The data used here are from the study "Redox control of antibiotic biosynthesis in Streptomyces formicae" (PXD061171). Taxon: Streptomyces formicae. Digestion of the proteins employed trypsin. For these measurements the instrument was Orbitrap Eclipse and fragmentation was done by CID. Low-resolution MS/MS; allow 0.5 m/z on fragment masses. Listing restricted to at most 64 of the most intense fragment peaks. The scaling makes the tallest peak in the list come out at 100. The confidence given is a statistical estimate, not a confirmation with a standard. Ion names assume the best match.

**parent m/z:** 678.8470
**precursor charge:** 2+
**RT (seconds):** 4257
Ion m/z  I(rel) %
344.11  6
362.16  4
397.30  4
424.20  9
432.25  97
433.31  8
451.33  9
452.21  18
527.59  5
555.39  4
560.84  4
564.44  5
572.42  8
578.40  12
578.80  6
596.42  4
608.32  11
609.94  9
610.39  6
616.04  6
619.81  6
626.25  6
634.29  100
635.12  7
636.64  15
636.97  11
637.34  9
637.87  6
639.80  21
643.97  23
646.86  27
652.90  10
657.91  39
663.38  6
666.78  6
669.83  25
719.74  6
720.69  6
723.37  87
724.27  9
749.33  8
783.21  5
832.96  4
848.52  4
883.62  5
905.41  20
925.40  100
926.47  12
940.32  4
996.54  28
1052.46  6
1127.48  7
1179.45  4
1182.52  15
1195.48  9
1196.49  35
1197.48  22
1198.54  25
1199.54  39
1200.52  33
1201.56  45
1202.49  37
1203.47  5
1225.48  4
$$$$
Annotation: y3 +AWR = 432.25 | y5 +SD = 634.29 | y6 +D = 749.33 | y8 +GV = 905.41 | b1 +(tmtpro)-F = 452.21 | b3 +GV = 608.32 | b4 +D = 723.37 | b6 +SD = 925.40 | b7 +A = 996.54 | b8 +W = 1182.52 | y2-NH3 = 344.11 | a1 = 424.20 | prec-H2O 2+ = 669.83 | y3 13C = 433.31 | y5 13C = 635.12 | b4 13C = 724.27 | b6 13C = 926.47
Peptide: (tmtpro)-FGVDSDAWR, confident, 99%
Mass error: -0.0 ppm
Matched intensity: 49%
Bonds covered: 6 of 8
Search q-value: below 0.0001
Neutral mass: 1355.679 Da
Order taken from the database: G2-V3, S5-D6